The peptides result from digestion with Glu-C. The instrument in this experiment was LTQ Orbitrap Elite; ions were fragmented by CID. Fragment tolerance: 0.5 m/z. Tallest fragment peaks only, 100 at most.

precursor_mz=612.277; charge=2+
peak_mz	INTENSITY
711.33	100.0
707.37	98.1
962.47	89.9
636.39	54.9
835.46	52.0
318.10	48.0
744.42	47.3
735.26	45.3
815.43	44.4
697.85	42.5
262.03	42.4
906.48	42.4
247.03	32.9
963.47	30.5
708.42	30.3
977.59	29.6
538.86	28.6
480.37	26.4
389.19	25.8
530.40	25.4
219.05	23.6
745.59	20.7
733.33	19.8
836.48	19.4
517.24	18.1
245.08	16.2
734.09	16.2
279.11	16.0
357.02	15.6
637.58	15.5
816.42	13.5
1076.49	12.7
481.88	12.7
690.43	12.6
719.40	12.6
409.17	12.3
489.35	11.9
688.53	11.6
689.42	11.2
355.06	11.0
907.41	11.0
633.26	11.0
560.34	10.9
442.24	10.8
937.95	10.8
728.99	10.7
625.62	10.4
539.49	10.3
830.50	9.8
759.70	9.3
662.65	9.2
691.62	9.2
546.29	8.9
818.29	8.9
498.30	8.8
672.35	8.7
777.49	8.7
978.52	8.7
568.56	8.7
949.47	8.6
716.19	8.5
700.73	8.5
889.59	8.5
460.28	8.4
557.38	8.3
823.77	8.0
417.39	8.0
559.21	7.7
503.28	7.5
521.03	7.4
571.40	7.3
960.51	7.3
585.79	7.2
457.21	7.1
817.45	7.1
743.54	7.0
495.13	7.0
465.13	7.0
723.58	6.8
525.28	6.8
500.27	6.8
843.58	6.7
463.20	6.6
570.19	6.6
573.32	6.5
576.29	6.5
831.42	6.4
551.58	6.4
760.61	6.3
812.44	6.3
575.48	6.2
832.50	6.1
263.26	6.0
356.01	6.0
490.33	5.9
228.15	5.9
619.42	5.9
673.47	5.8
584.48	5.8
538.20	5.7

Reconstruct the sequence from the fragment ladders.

The precursor ion at m/z 612.277 carries charge 2+, so its neutral mass is 1222.539 Da.

Stepping through the y ions from the C-terminus, beginning from water plus a proton (19.018):
y2 262.03: +243.01 = a gap that could be D + K/Q, or E + N, or G + W, or R + S
y3 409.17: +147.14 = F
y5 636.39: +227.22 = a gap that could be A + R, or K/Q + V, or L/I + N
y6 707.37: +70.98 = A
y7 835.46: +128.09 = K/Q
y8 906.48: +71.02 = A
y9 977.59: +71.11 = A
Remaining mass between the last y ion and MH+: 245.96 = a gap that could be D + M, or F + V, or M(+15.99) + V

b ladder (N-terminus first), start = proton (1.007):
b2 247.03: +246.02 = a gap that could be D + M, or F + V, or M(+15.99) + V
b3 318.10: +71.07 = A
b4 389.19: +71.09 = A
b5 517.24: +128.05 = K/Q
b7 744.42: +227.18 = a gap that could be A + R, or K/Q + V, or L/I + N
b8 815.43: +71.01 = A
b9 962.47: +147.04 = F
b10 1076.49: +114.02 = N
What is left from the last b ion to MH+ less water: 129.05 = E

b 744.42 plus y 636.39 differs from the neutral mass plus two protons by 156.26 = R

These steps get as far as <246.02>AA(K/Q)ARAFNE, leaving the gaps open.

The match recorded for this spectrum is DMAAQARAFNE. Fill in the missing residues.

- DM: calculated 246.067, observed 246.02
Its calculated mass is 1222.540 Da, and the precursor gives 1222.539.

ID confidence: 99%
Explained peaks: 707.37 = y(6) | 962.47 = b(9) | 636.39 = y(5) | 835.46 = y(7) | 318.10 = b(3) | 744.42 = b(7) | 815.43 = b(8) | 262.03 = y(2) | 906.48 = y(8) | 247.03 = b(2) | 963.47 = b(9) 13C | 708.42 = y(6) 13C | 977.59 = y(9) | 480.37 = y(4) or y(9)-H2O++ | 389.19 = b(4) | 219.05 = a(2) | 745.59 = b(7) 13C | 836.48 = y(7) 13C | 517.24 = b(5) | 245.08 = y(2)-NH3 | 637.58 = y(5) 13C | 816.42 = b(8) 13C | 1076.49 = b(10) | 409.17 = y(3) | 489.35 = y(9)++ | 907.41 = y(8) 13C | 560.34 = a(6) | 978.52 = y(9) 13C | 960.51 = y(9)-NH3 | 500.27 = b(5)-NH3 | 463.20 = y(4)-NH3 | 570.19 = b(6)-H2O